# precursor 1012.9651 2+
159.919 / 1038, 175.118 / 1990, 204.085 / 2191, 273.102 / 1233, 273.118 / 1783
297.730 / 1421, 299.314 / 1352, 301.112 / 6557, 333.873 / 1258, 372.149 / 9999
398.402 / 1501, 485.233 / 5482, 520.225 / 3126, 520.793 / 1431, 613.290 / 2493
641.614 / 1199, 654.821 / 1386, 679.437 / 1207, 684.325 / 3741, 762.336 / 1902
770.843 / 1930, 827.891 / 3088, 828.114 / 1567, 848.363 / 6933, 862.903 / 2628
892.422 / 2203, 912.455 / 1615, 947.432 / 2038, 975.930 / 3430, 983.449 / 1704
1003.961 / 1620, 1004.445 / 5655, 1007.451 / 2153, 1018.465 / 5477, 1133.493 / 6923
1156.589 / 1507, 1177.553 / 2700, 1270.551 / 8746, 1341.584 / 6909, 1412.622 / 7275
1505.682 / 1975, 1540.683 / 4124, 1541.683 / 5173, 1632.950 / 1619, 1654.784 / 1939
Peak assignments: y1 at 175.118, a2 at 273.118, b2 at 301.112, b3 at 372.149, b4 at 485.233, y4 at 520.225, b5 at 613.290, b6 at 684.325, y14-NH3++ at 762.336, y14++ at 770.843, y7 at 848.363, y16++ at 862.903, b8 at 892.422, y8 at 947.432, precursor-H2O++ at 1003.961, precursor-NH3++ at 1004.445, b9 at 1007.451, y9 at 1018.465, y10 at 1133.493, b11 at 1177.553, y11 at 1270.551, y12 at 1341.584, y13 at 1412.622, b14 at 1505.682, y14 at 1540.683, y14 M+1 at 1541.683
Best hit: [+57.0215]-NEAIQAAHDAVAQEGQC[+57.0215]R (fair, 70%); other (speculative, 30%)
Precursor neutral mass: 2023.916 Da

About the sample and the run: Species: Homo sapiens. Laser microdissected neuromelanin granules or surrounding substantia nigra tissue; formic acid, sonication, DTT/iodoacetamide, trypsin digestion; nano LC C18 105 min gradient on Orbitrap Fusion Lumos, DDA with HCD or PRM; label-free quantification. Protein cleavage by trypsin. Acquired on Orbitrap Fusion Lumos with HCD.